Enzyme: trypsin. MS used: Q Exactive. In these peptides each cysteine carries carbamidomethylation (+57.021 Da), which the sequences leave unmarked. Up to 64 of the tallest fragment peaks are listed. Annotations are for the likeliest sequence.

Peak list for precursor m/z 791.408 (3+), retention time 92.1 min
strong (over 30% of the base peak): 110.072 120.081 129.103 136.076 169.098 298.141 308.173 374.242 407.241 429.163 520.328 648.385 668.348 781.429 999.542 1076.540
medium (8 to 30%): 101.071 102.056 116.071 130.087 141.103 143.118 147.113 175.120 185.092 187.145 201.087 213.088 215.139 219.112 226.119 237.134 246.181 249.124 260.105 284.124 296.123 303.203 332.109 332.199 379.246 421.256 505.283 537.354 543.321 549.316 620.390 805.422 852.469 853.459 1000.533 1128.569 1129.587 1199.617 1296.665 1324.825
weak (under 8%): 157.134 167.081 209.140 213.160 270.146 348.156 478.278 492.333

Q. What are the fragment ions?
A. 147.113 y1 | 246.181 y2 | 303.203 y3 | 374.242 y4 | 505.283 y5 | 668.348 y6 | 781.429 y7 | 852.469 y8 | 999.542 y9 | 1128.569 y10 | 1199.617 y11 | 1296.665 y12 | 308.173 b3 | 407.241 b4 | 520.328 b5 | 648.385 b6 | 1076.540 b10 | 129.103 y1-H2O | 130.087 y1-NH3 | 143.118 a2 | 379.246 a4 | 492.333 a5 | 620.390 a6 | 141.103 PA-CO internal | 167.081 PS-H2O internal | 169.098 PA internal | 185.092 PS internal | 201.087 AE internal | 209.140 HV-CO internal | 213.088 DP internal | 213.160 VL internal | 219.112 FA internal | 226.119 QP internal | 237.134 HV internal | 260.105 MAG internal | 284.124 DPA internal | 298.141 PAE internal | 332.109 SED internal | 332.199 FAL internal | 348.156 AEF internal | 421.256 AHVL internal | 429.163 PSED internal | 478.278 HVLQ internal | 101.071 Q immonium | 102.056 E immonium | 110.072 H immonium | 120.081 F immonium | 136.076 Y immonium

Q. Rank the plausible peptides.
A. VAHVLQPSEDPAEFALYMAGVK (99%)

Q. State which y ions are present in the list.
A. y1, y2, y3, y4, y5, y6, y7, y8, y9, y10, y11 and y12.

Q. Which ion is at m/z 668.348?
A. m/z: 668.348 | Ion: y6 | Description: the last 6 residues (YMAGVK), charge 1+